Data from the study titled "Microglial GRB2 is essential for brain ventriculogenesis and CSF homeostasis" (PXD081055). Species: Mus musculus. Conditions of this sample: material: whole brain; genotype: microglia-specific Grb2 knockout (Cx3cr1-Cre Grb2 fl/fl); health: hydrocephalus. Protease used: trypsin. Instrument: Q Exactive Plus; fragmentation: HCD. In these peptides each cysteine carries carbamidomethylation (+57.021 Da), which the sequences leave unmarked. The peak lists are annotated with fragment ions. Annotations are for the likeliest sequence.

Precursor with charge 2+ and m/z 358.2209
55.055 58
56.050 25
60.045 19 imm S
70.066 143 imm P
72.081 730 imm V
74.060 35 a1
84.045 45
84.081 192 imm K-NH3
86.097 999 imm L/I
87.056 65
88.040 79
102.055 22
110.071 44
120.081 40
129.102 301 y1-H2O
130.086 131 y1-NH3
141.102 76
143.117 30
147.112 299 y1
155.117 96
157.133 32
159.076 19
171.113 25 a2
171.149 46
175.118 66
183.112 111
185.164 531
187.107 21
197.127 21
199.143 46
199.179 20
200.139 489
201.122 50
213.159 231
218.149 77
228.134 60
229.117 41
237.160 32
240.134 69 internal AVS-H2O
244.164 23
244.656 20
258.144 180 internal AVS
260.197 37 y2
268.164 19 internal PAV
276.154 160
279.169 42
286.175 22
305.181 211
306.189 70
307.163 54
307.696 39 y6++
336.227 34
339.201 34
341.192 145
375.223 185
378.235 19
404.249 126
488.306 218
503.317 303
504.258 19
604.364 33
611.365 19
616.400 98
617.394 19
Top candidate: TPAVSLK
Estimated confidence: 55%
Alternatives: LGGIVEK (15%); something unlisted (30%)
Different peptides fit this precursor.
Measured neutral mass: 714.427 Da